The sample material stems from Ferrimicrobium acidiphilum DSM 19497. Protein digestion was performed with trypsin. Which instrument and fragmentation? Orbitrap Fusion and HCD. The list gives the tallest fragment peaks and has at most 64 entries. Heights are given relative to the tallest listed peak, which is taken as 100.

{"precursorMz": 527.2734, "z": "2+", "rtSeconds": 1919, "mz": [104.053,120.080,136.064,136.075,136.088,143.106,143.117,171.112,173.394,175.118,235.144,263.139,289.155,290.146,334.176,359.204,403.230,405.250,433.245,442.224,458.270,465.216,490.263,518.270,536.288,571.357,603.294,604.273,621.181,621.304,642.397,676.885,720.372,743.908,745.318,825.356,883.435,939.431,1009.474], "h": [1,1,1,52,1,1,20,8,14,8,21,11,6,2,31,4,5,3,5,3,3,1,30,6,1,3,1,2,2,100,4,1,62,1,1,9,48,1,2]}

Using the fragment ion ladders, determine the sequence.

The precursor at m/z 527.2734, charge 2+, has a neutral mass of 1052.532 Da.

Take water plus a proton (19.018) as the start and read the y series from the C-terminus:
y1 175.118: +156.100 = R
y2 290.146: +115.028 = D
y3 403.230: +113.084 = L/I
y4 490.263: +87.033 = S
y5 621.304: +131.041 = M
y6 720.372: +99.068 = V
y7 883.435: +163.063 = Y
From the final y ion to the whole peptide (MH+): 170.10 = a gap consistent with A + V, or G + L/I

b series, read from the N-terminus, starting from a proton (1.007):
b2 171.112: +170.105 = a gap consistent with A + V, or G + L/I
b3 334.176: +163.064 = Y
b4 433.245: +99.069 = V

Together the steps give <gap 170.105>YVMSLDR, with each open stretch written as its mass. Mass does not tell L from I, so L stands for either.

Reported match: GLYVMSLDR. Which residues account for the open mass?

170.105 Da is GL, whose residues add up to 170.106.
Total: 1052.532 Da calculated, 1052.532 Da from the precursor.

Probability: 0.99
Fragment assignments: 104.053 [M immonium] | 136.075 [Y immonium] | 143.117 [a2] | 171.112 [b2] | 175.118 [y1] | 235.144 [int. YV-CO] | 263.139 [int. YV] | 290.146 [y2] | 334.176 [b3] | 403.230 [y3] | 405.250 [a4] | 433.245 [b4] | 442.224 [y7++] | 490.263 [y4] | 518.270 [prec-H2O++] | 603.294 [y5-H2O] | 604.273 [y5-NH3] | 621.304 [y5] | 720.372 [y6] | 883.435 [y7]